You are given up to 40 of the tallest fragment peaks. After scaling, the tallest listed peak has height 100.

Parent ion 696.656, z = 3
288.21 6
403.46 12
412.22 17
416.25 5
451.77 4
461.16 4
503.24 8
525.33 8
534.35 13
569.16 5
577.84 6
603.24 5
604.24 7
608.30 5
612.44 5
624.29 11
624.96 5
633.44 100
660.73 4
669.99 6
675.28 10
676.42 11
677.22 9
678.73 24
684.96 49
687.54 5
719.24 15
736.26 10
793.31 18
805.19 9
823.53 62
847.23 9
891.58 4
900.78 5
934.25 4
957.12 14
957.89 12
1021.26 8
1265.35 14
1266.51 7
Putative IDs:
* (+229.16)-SGSM(+15.99)QSPM(+15.99)SSQDTSQLR (99%)
Chemical formula: C78[13C]4H139N24[15N]O34S2 | Calculated monoisotopic mass: 2086.9462 Da | Matched intensity: 79% | Backbone bonds with an ion: 13 of 16 | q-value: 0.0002 | Measured neutral mass: 2086.946 Da
Fragment ions:
| m/z | ion |
|---|---|
| 288.21 | y2 |
| 412.22 | b6^2 |
| 416.25 | y3 |
| 461.16 | b3 |
| 503.24 | y4 |
| 525.33 | b8-18^2 |
| 534.35 | b8^2 |
| 577.84 | b9^2 |
| 604.24 | y5 |
| 608.30 | b4 |
| 624.29 | y11-18^2 |
| 633.44 | y11^2 |
| 676.42 | b11-18^2 or y12^2 |
| 684.96 | b11^2 |
| 719.24 | y6 |
| 736.26 | b5 |
| 793.31 | b13^2 |
| 805.19 | b6-18 or y14-18^2 |
| 823.53 | b6 |
| 847.23 | y7 |
| 900.78 | b15^2 |
| 934.25 | y8 |
| 957.12 | b16^2 |
| 1021.26 | y9 |
| 1265.35 | y11 |
| 1266.51 | y11 13C |

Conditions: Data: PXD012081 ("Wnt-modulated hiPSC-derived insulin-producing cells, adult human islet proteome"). The sample analysed here came from Homo sapiens. Recorded for this sample: run type: fraction series; material: hiPSC-derived pancreatic endocrine cells and adult pancreatic islets (mixed in TMT pool); extract: basic pH reversed-phase peptide fraction. Proteolysis was carried out with trypsin. Instrument used: Orbitrap Fusion. Fragmentation used: CID. Low-resolution MS/MS; allow 0.5 m/z on fragment masses.